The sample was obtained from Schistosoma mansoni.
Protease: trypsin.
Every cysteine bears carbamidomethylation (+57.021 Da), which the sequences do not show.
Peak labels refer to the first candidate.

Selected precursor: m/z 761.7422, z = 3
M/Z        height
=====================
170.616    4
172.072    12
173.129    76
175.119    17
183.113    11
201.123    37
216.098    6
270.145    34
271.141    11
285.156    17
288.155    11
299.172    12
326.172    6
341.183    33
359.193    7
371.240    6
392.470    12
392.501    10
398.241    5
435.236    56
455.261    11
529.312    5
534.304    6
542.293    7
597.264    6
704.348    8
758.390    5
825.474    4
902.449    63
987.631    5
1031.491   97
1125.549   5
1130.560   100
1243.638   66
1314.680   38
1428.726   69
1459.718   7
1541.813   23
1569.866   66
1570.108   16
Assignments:
ion	m/z
y1 +R	175.119
y3 +PY	435.236
y4 +V	534.304
y6 +SH	758.390
y8 +GS	902.449
y9 +E	1031.491
y10 +V	1130.560
y11 +L	1243.638
y12 +A	1314.680
y13 +N	1428.726
y14 +I	1541.813
b2 +SL	201.123
b3 +S	288.155
b4 +A	359.193
b2-18	183.113
b3-18	270.145
b4-18	341.183
a2	173.129
internal GN	172.072
internal GNV	271.141
internal LGN	285.156
internal INA	299.172
internal VINA	398.241
Match: SLSALGNVINALVEGSSHVPYR
Probability correct: 0.99
Modified residues: none
Chemical formula: C100H163N29O32
Calculated monoisotopic mass: 2282.2019 Da